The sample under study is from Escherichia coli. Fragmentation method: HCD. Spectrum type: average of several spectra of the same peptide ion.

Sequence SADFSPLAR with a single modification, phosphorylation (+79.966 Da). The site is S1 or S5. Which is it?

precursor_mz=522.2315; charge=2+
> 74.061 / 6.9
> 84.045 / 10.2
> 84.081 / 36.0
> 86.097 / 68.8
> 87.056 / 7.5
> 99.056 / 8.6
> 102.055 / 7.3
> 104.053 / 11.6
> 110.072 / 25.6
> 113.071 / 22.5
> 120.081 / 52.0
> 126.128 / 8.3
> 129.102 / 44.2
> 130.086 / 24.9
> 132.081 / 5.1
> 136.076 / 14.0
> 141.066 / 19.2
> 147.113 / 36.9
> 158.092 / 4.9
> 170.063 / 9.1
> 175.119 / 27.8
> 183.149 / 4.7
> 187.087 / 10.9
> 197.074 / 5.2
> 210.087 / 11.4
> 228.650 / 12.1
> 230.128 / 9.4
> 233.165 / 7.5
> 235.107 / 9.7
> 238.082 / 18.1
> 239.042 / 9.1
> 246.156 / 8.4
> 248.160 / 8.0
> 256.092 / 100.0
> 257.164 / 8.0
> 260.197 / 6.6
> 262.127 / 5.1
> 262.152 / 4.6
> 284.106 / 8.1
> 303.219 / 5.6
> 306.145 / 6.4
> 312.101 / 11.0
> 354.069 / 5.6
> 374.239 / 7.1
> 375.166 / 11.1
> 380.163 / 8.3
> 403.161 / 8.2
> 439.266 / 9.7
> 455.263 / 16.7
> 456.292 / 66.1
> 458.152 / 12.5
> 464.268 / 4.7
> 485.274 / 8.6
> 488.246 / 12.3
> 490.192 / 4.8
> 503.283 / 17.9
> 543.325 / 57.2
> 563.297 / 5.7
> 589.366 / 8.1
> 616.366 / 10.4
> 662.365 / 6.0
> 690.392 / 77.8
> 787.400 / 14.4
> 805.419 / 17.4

Assigned site S1: S[+79.9663]ADFSPLAR. The observation of y5 at 543.325, y6 at 690.392 and y7 at 805.419 is consistent with S1 and inconsistent with S5.

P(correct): 99%
Ion assignments: Imm-L/I (86.097), Imm-F (120.081), b2-H3PO4 (141.066), y1-NH3 (158.092), y1 (175.119), y4++ (228.650), FS internal (235.107), b2 (239.042), y2 (246.156), b3-H3PO4 (256.092), b3 (354.069), b4-H3PO4 (403.161), y4-NH3 (439.266), y4 (456.292), b5-H3PO4 (490.192), y5 (543.325), y6 (690.392), y7 (805.419)